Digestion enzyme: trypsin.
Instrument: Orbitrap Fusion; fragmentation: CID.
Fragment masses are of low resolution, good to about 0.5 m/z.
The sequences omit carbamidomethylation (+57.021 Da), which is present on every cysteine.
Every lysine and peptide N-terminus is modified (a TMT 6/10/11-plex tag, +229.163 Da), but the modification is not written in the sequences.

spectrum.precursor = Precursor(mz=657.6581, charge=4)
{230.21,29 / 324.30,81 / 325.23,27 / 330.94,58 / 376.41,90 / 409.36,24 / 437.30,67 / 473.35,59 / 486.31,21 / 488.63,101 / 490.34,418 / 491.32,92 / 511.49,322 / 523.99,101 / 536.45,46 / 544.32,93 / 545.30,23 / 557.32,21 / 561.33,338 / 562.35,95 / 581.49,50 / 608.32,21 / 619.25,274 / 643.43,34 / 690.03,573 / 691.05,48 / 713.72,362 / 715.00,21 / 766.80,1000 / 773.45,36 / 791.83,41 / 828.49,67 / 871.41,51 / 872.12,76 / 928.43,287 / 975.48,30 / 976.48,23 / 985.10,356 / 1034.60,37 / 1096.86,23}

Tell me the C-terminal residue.
K, that is, lysine.

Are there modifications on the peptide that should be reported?
No, nothing to report.

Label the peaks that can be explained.
330.94 (y4^2), 376.41 (y1), 473.35 (y2-NH3), 488.63 (b7^2), 490.34 (y2), 491.32 (y2+i), 523.99 (b8^2), 544.32 (y3-NH3), 545.30 (y3-NH3+i), 557.32 (a3), 561.33 (y3), 562.35 (y3+i), 766.80 (b10^2), 773.45 (y5), 791.83 (y10^2), 828.49 (b6), 871.41 (b12^2), 928.43 (b13^2), 975.48 (b7), 976.48 (b7+i), 985.10 (b14^2), 1096.86 (y8)

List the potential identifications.
LLEDAGFAQKPILIVANK
Conf.: very strong
Next best: none

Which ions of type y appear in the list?
y1, y2, y3, y4, y5, y8 and y10.

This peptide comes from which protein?
Arf/Sar family (PAPYR_5737, A0ABQ8UMG8), residues 110 to 127.

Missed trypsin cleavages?
Missed sites: 0.